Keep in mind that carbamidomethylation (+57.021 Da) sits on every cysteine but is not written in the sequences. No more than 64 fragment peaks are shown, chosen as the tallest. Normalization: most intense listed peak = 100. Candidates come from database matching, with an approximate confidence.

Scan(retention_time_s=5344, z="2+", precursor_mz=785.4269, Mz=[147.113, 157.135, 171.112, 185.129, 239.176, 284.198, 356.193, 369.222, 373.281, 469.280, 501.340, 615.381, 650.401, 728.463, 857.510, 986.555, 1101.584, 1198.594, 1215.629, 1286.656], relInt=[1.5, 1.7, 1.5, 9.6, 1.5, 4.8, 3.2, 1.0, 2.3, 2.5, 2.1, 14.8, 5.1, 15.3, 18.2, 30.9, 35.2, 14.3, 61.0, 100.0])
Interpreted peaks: 147.113 -> y1, 373.281 -> y3, 501.340 -> y4, 615.381 -> y5, 728.463 -> y6, 857.510 -> y7, 986.555 -> y8, 1101.584 -> y9, 1215.629 -> y10, 1286.656 -> y11, 185.129 -> b2, 284.198 -> b3, 469.280 -> b5, 1198.594 -> y10-NH3, 157.135 -> a2, 171.112 -> int AV, 356.193 -> int LNQ
Leading candidate: LAVANDEELNQLLK
Confidence: 0.99
Elemental formula: C68H116N18O24
Backbone bonds with an ion: 11 of 13
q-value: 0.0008
Cleavage: one end was not made by the enzyme
Stretches of unproven order: L1-A2

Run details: Organism(s): Homo sapiens. Decellularized tissue sections; ECM enriched, solubilized in 8 M urea, reduced, alkylated, Lys-C and trypsin digested; label-free nanoUPLC-MS/MS (Orbitrap), Mascot search. Recorded for this sample: clinical group: ovarian cancer metastasis; extract: ECM enrichment, urea solubilization, trypsin digest. Proteins were proteolysed with trypsin. Instrument used: Q Exactive.